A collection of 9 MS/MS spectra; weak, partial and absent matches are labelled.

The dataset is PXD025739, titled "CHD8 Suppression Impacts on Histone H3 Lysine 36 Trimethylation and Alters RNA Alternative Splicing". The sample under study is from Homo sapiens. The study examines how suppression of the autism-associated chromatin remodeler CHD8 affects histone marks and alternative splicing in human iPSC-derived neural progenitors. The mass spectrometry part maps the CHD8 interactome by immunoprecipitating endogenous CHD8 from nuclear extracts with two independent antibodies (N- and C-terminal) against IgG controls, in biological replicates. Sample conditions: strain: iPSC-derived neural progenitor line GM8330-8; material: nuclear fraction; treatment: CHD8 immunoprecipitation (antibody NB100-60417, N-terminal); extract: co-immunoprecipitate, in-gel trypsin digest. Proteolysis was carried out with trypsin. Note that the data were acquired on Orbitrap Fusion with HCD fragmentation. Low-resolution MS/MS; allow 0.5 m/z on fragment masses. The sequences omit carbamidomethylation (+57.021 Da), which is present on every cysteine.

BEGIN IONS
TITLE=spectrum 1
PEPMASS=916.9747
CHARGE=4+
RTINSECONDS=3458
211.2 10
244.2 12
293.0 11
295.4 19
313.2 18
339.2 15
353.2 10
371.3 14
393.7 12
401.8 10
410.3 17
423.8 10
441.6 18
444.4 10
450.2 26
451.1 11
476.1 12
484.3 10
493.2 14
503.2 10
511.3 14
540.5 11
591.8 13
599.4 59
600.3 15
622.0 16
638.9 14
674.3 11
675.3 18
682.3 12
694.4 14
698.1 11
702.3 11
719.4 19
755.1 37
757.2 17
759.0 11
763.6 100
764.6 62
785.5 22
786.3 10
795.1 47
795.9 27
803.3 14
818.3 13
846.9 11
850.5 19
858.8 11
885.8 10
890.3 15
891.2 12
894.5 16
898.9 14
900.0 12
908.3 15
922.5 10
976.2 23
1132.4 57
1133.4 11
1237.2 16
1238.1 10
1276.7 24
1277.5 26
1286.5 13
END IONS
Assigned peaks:
y_3+: 371.3
y_4+: 484.3
y_12+: 1276.7
y_12++: 638.9
y_15++: 795.1
y_17++: 894.5
y_18++: 976.2
y_21++: 1132.4
y_21+++: 755.1
y_23++: 1237.2
b_2+: 293.0
b_4+: 503.2
b_6+: 702.3
b_7+: 803.3
y_3-H2O+: 353.2
Candidate peptides:
  YEPIQATPPPPPLPSQYAQPSQPVTSASLHIHSK isolated at M+1 (prob. 85%)

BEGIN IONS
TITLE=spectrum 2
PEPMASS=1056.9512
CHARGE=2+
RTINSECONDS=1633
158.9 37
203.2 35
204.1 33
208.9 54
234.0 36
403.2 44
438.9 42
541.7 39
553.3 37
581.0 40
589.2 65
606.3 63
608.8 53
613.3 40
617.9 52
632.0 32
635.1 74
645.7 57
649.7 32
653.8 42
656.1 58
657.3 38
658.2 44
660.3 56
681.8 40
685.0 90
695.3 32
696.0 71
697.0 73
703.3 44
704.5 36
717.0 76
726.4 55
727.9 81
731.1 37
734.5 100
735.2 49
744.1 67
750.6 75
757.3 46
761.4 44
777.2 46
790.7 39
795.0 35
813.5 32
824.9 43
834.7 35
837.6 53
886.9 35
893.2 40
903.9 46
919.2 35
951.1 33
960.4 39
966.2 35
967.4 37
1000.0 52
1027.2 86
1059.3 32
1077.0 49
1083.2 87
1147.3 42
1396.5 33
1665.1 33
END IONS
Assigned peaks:
y_2+: 234.0
y_5+: 606.3
y_8+: 893.2
y_12+: 1396.5
Candidate peptides:
  ISDEANSNFNQGTENEQ(deam)SK (prob. 55%)
  ISDEANSNFNQGTEN(deam)EQSK (prob. 20%)

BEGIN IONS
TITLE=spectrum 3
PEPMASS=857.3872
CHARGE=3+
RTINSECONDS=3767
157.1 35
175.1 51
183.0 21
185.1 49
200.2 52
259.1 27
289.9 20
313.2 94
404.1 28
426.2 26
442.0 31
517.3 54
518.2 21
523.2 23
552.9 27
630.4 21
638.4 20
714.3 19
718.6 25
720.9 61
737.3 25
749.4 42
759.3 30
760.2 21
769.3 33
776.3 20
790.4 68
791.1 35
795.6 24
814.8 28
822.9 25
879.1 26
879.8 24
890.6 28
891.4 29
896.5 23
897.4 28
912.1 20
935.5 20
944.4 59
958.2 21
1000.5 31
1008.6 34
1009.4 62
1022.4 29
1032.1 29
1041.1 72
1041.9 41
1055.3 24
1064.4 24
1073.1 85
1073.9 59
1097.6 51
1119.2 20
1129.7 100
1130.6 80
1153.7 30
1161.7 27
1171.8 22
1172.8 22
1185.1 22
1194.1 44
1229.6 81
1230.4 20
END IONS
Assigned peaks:
y_1+: 175.1
y_3+: 404.1
y_4+: 517.3
y_4++: 259.1
y_5+: 630.4
y_13++: 822.9
y_14++: 879.8
y_15++: 944.4
y_16++: 1008.6
y_17++: 1073.1
y_18++: 1129.7
b_2+: 185.1
b_3+: 313.2
b_4+: 426.2
a_2+ or y_1-H2O+: 157.1
y_4+ isotope: 518.2
Candidate peptides:
  IAQLEEELEEEQSNM(ox)ELLNDR with a sodium ion in place of a proton (+21.982 Da) (unlocalised) (prob. 90%)

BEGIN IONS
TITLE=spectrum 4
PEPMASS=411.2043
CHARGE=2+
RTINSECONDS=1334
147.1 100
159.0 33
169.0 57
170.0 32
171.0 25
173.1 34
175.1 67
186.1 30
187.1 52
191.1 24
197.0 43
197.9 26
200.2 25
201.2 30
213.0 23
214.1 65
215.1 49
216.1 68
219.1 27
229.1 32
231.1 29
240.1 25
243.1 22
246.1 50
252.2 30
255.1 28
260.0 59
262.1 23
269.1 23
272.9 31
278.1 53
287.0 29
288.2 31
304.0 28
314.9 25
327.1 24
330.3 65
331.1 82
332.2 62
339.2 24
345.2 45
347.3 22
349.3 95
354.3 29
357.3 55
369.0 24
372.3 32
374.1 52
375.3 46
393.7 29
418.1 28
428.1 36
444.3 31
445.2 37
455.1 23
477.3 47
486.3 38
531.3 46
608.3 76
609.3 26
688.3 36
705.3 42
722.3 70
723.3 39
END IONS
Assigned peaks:
y_1+: 147.1
y_2+: 278.1
y_3+: 349.3
y_4+: 477.3
y_5+: 608.3
y_6+: 722.3
b_2+: 214.1
b_3+: 345.2
b_2-NH3+: 197.0
b_3-H2O+: 327.1
b_4-H2O+: 455.1
a_2+: 186.1
y_5+ isotope: 609.3
y_6+ isotope: 723.3
Candidate peptides:
  VNMQAMK (prob. 99%)

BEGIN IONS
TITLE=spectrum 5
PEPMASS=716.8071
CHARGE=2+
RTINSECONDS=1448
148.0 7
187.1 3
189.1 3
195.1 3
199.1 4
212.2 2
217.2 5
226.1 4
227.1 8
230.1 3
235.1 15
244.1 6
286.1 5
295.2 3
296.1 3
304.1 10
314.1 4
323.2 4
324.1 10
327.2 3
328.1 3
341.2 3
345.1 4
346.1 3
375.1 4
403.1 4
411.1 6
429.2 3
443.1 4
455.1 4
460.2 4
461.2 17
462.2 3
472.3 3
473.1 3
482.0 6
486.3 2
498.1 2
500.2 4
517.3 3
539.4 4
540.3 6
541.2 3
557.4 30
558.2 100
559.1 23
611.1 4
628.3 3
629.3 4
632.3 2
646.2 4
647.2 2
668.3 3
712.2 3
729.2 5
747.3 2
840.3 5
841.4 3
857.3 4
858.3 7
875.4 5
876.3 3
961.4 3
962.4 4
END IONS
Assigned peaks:
y_1+: 148.0
y_2+: 235.1
y_4+: 461.2
y_5+: 558.2
b_2+: 189.1
b_3+: 304.1
b_4+: 403.1
b_5+: 517.3
b_6+: 646.2
b_7+: 747.3
b_8+: 875.4
y_4-H2O+: 443.1
y_5-H2O+: 540.3
y_6-H2O+: 668.3
b_3-H2O+: 286.1
b_5-NH3+: 500.2
b_6-H2O+: 628.3
b_6-NH3+: 629.3
b_7-H2O+: 729.2
b_8-H2O+: 857.3
b_8-NH3+: 858.3
a_4+: 375.1
y_4+ isotope: 462.2
y_5+ isotope: 559.1
b_8+ isotope: 876.3
Candidate peptides:
  TSDVNETQPPQ(deam)SE (prob. 90%)

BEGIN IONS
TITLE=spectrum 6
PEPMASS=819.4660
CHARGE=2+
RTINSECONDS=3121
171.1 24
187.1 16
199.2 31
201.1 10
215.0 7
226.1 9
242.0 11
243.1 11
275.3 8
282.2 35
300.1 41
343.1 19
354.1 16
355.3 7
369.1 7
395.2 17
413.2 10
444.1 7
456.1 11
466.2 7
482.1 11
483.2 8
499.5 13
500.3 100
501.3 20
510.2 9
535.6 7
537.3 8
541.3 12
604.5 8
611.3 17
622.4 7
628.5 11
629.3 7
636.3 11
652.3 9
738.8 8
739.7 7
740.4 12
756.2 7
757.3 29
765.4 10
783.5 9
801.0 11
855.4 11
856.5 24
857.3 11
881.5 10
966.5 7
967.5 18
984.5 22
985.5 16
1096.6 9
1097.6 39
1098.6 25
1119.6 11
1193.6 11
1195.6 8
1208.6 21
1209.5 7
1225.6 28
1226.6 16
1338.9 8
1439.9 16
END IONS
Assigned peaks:
y_2+: 275.3
y_4+: 500.3
y_6+: 757.3
y_7+: 856.5
y_8+: 984.5
y_9+: 1097.6
y_10+: 1225.6
y_11+: 1338.9
y_12+: 1439.9
b_2+: 199.2
b_3+: 300.1
b_4+: 413.2
b_5+: 541.3
b_8+: 881.5
y_5-H2O+: 611.3
y_6-NH3+: 740.4
y_8-H2O+: 966.5
y_8-NH3+: 967.5
y_10-NH3+: 1208.6
b_3-H2O+: 282.2
b_4-H2O+: 395.2
b_7-NH3+: 765.4
a_2+: 171.1
y_4+ isotope: 501.3
y_7+ isotope: 857.3
y_8+ isotope: 985.5
y_9+ isotope: 1098.6
y_10-NH3+ isotope: 1209.5
y_10+ isotope: 1226.6
Candidate peptides:
  VVTIQLQVQQ(deam)PQQK (prob. 65%)
  VVTIQLQVQ(deam)QPQQK (prob. 25%)
  VVTIQLQVQQPQ(deam)QK (prob. 5%)

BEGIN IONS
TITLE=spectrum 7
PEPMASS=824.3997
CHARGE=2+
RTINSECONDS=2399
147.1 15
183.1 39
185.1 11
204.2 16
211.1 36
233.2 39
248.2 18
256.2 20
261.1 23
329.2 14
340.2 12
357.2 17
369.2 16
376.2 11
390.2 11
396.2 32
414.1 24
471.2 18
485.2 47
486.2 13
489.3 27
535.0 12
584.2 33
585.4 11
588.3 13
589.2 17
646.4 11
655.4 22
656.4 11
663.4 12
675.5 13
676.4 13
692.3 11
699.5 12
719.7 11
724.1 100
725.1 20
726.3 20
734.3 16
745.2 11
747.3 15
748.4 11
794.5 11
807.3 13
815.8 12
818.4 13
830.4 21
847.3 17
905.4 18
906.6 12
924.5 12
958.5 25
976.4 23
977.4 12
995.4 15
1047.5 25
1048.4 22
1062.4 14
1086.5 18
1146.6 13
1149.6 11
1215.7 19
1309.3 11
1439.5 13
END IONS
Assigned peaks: no assignments
Candidate peptides: no confident match

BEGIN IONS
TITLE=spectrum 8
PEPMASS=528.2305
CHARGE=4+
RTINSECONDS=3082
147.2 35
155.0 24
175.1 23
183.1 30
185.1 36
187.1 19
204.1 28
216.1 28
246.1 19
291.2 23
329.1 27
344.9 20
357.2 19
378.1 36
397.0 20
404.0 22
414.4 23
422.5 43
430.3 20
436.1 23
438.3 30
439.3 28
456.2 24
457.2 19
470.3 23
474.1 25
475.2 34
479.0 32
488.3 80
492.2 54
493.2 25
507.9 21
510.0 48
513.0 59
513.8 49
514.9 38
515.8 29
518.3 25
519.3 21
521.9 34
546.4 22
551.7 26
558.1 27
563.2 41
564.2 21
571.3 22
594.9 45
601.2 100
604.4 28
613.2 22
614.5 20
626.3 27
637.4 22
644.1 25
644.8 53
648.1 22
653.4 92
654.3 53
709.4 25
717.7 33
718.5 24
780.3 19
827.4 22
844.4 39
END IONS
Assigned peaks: no assignments
Candidate peptides: unidentified

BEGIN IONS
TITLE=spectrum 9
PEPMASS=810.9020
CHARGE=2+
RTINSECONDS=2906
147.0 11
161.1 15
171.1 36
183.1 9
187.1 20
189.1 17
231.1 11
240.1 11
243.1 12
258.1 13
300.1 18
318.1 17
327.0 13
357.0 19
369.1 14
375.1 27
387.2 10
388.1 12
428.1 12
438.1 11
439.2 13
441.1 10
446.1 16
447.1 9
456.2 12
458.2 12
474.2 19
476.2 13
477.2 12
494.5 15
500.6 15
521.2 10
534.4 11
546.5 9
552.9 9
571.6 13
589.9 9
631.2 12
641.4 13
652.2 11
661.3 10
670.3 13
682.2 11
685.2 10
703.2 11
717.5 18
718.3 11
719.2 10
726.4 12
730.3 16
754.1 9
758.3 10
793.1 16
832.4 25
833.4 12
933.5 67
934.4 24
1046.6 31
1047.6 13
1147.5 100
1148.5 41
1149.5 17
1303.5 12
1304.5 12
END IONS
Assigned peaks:
y_1+: 147.0
y_4+: 476.2
y_6+: 717.5
y_7+: 832.4
y_8+: 933.5
y_9+: 1046.6
y_10+: 1147.5
b_2+: 189.1
b_3+: 318.1
b_4+: 375.1
b_5+: 474.2
b_2-H2O+: 171.1
b_3-H2O+: 300.1
b_5-H2O+: 456.2
b_7-H2O+: 670.3
a_2+: 161.1
y_4-H2O+ or y_8-H2O++: 458.2
y_7+ isotope: 833.4
y_8+ isotope: 934.4
y_9+ isotope: 1047.6
y_10+ isotope: 1148.5
Candidate peptides:
  STQ(deam)GVTLTDLQEAEK (prob. 99%)